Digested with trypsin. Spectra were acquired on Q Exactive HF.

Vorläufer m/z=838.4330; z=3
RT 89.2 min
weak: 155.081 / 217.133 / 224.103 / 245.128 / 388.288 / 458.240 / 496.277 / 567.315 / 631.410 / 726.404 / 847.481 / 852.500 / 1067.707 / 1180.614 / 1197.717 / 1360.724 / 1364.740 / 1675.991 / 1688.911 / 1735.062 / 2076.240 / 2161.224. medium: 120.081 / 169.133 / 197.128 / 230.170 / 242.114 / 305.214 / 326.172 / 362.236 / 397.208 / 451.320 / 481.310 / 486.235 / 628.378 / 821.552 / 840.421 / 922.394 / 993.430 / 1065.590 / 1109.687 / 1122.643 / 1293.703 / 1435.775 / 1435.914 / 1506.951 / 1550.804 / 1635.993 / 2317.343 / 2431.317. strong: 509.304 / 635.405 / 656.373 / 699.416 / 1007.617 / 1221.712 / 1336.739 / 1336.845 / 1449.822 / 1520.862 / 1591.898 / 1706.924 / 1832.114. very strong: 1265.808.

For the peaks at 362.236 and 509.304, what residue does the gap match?
The residue matching the gap of 147.068 is phenylalanine (F), residue mass 147.068.

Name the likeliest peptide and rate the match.
(+304.21)-GFFC(+47.98)DAALDVDGETLRK(+304.21)
Confidence: 90%

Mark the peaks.
y13 at 1706.924, b3 at 656.373, y6 at 1007.617, y12 at 1591.898, y11 at 1520.862, y10 at 1449.822, y9 at 1336.739, b2 at 509.304, y8 at 1221.712, b5 at 922.394, y7 at 1122.643, b1 at 362.236, y1 at 451.320, a3 at 628.378, cleaved tag at 305.214, a2 at 481.310, imm(F) at 120.081, y4 at 821.552, b6 at 993.430, y13-H2O at 1688.911

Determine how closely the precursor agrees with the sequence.
The calculated value is m/z 838.4328, and the resulting error is +0.3 ppm.

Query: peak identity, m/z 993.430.
m/z 993.430 corresponds to b6, i.e. the first 6 residues (GFFCDA), charge 1+.

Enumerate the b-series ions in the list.
b1, b2, b3, b5 and b6.